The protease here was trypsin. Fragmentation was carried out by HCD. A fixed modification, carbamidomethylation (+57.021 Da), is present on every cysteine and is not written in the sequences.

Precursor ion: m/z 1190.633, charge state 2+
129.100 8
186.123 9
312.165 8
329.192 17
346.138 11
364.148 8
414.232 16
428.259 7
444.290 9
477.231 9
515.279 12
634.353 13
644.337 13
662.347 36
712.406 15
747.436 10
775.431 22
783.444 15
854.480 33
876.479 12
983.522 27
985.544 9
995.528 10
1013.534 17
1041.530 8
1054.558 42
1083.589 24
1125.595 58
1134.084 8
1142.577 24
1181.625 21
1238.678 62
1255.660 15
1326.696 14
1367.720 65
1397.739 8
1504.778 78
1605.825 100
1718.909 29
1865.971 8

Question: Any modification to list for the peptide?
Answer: No modifications to list.

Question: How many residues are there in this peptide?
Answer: The peptide has 23 residues.

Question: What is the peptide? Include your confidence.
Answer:
- IGKDTFITHELAAEAAGNLVGPR [very strong, 99%]

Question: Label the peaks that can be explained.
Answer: 186.123 = int(GK), 312.165 = y3-NH3+, 329.192 = y3+, 346.138 = int(DTF-H2O), 364.148 = int(DTF), 414.232 = b4+, 428.259 = y4+, 477.231 = int(DTFI), 515.279 = b5+, 634.353 = a6+, 644.337 = b6-H2O+, 662.347 = b6+, 712.406 = y7+, 747.436 = a7+, 775.431 = b7+, 783.444 = y8+, 854.480 = y9+, 876.479 = b8+, 983.522 = y10+, 985.544 = a9+, 995.528 = b9-H2O+, 1013.534 = b9+, 1041.530 = y20++, 1054.558 = y11+, 1125.595 = y12+, 1134.084 = y22++, 1142.577 = b10+, 1181.625 = precursor-H2O++, 1238.678 = y13+, 1255.660 = b11+, 1326.696 = b12+, 1367.720 = y14+, 1397.739 = b13+, 1504.778 = y15+, 1605.825 = y16+, 1718.909 = y17+, 1865.971 = y18+

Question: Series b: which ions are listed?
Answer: b4, b5, b6, b7, b8, b9, b10, b11, b12 and b13.

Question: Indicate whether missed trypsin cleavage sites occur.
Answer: 1 (after K3).